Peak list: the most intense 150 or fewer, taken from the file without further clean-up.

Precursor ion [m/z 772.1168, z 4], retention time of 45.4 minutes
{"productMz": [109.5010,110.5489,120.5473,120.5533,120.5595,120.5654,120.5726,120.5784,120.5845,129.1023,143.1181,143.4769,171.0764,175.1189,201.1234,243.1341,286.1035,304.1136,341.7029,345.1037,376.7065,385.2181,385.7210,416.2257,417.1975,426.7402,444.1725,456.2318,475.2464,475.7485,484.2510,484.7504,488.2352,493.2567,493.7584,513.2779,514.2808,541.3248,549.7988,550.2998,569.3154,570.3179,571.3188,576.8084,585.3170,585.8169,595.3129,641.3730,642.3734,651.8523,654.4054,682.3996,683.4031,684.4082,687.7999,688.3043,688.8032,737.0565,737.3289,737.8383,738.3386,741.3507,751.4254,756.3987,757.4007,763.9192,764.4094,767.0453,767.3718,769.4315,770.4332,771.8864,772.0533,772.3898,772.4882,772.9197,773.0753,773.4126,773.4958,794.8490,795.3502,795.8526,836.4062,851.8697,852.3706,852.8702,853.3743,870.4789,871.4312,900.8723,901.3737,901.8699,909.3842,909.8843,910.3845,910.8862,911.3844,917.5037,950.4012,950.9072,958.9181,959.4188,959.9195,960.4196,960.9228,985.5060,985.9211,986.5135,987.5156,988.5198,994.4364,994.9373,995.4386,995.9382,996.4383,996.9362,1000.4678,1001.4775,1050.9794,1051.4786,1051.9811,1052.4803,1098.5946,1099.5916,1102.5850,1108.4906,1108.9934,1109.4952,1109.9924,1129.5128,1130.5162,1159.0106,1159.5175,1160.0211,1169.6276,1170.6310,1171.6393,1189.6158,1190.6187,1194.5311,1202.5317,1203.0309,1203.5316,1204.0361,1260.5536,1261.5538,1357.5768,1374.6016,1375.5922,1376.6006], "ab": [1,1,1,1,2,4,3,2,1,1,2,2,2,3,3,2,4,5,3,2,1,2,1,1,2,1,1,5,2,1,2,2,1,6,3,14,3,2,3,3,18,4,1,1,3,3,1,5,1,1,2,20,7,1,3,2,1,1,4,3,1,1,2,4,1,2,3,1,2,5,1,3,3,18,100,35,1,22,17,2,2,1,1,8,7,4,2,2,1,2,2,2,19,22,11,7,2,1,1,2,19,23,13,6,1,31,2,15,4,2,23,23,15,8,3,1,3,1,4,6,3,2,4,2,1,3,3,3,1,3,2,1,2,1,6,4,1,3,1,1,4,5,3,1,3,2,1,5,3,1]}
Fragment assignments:
985.5060 → b9
994.9373 → y18^2 isotope
959.4188 → y17^2 isotope
994.4364 → y18^2
909.8843 → y16^2 isotope
682.3996 → b6
958.9181 → y17^2
909.3842 → y16^2
569.3154 → b5
995.4386 → y18^2 2nd isotope
986.5135 → b9 isotope
513.2779 → y5
959.9195 → y17^2 2nd isotope
910.3845 → y16^2 2nd isotope
851.8697 → y15^2
995.9382 → y18^2 3rd isotope
852.3706 → y15^2 isotope
683.4031 → b6 isotope
910.8862 → y16^2 3rd isotope
1051.4786 → y19^2 isotope
1169.6276 → b11
493.2567 → b9^2
960.4196 → y17^2 3rd isotope
1374.6016 → y12
641.3730 → y6
456.2318 → b4
1203.0309 → y22^2 isotope
304.1136 → int. STD
769.4315 → b7
570.3179 → b5 isotope
286.1035 → int. STD-18
987.5156 → b9 2nd isotope
1202.5317 → y22^2
1050.9794 → y19^2
756.3987 → y7
737.3289 → y13^2
1170.6310 → b11 isotope
852.8702 → y15^2 2nd isotope
1098.5946 → b10
585.3170 → b11^2
1203.5316 → y22^2 2nd isotope
514.2808 → y5 isotope
550.2998 → b10^2 isotope
493.7584 → b9^2 isotope
1108.9934 → y20^2 isotope
1129.5128 → y10
549.7988 → b10^2
1108.4906 → y20^2
585.8169 → b11^2 isotope
1051.9811 → y19^2 2nd isotope
1260.5536 → y11
175.1189 → y1
687.7999 → y12^2
1000.4678 → y9
341.7029 → b6^2
1109.4952 → y20^2 2nd isotope
201.1234 → int. IS
484.2510 → b9-18^2
751.4254 → b7-18
385.2181 → b7^2
900.8723 → y16-17^2
654.4054 → a6
985.9211 → y18-17^2
345.1037 → int. DND
1261.5538 → y11 isotope
417.1975 → int. ISTD
484.7504 → b9-18^2 isotope
795.3502 → y14^2 isotope
901.8699 → y16-17^2 2nd isotope
901.3737 → y16-17^2 isotope
988.5198 → b9 3rd isotope
1099.5916 → b10 isotope
1130.5162 → y10 isotope
853.3743 → y15^2 3rd isotope
950.9072 → y17-17^2 isotope
870.4789 → b8
794.8490 → y14^2
1052.4803 → y19^2 3rd isotope
1159.5175 → y21^2 isotope
688.3043 → y12^2 isotope
642.3734 → y6 isotope
795.8526 → y14^2 2nd isotope
1160.0211 → y21^2 2nd isotope
1204.0361 → y22^2 3rd isotope
757.4007 → y7 isotope
444.1725 → int. VDND
1109.9924 → y20^2 3rd isotope
1001.4775 → y9 isotope
871.4312 → y8
770.4332 → b7 isotope
416.2257 → y4
571.3188 → b5 2nd isotope
684.4082 → b6 2nd isotope
1171.6393 → b11 2nd isotope
426.7402 → b8-18^2
950.4012 → y17-17^2
1159.0106 → y21^2
688.8032 → y12^2 2nd isotope
376.7065 → b7-17^2
1357.5768 → y12-17
576.8084 → b11-17^2
385.7210 → b7^2 isotope
Possible peptides:
1. RNANLISTDIAVDNDVNMEEDDKPGPSR: 0.99
Modifications: none | Elemental formula: C125H205N39O50S | Calculated monoisotopic mass: 3084.4418 Da | Precursor error: -1.2 ppm | Intensity explained: 66%

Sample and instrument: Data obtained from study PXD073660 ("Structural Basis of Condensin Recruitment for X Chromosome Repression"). The sample was obtained from Caenorhabditis elegans. Recombinant proteins cross-linked with 0.5 mM BS3, cross-linked bands excised from SDS-PAGE, in-gel trypsin digest; Vanquish Neo with 50 cm µPAC Neo column, 60 min gradient; Orbitrap Ascend DDA, stepped HCD. The protease here was trypsin. Note that the instrument was Orbitrap Ascend.